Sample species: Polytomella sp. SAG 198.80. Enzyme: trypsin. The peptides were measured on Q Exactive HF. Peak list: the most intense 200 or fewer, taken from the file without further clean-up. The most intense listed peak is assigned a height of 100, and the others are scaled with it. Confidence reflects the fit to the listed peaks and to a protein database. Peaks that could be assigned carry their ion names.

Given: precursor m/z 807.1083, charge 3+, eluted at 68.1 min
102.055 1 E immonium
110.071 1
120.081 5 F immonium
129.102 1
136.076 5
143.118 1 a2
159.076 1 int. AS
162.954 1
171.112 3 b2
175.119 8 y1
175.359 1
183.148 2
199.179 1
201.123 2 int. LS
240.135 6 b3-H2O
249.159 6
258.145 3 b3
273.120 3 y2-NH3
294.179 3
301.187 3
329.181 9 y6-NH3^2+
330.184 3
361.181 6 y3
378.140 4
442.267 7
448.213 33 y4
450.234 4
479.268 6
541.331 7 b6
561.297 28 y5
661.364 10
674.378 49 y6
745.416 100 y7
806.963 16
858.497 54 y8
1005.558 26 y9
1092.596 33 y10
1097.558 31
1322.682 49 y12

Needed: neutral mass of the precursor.
Applying (m/z − 1.00728) × 3 yields 2418.303 Da.

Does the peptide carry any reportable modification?
Negative.

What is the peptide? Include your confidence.
1) VASVALSPITSATESFLAILSADR: secure, 99%

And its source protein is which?
ER membrane protein complex subunit 1 (PPAR00522_LOCUS2345, A0A7S0YEE3, Polytomella parva), residues 203 to 226 (shared; other genes: 1).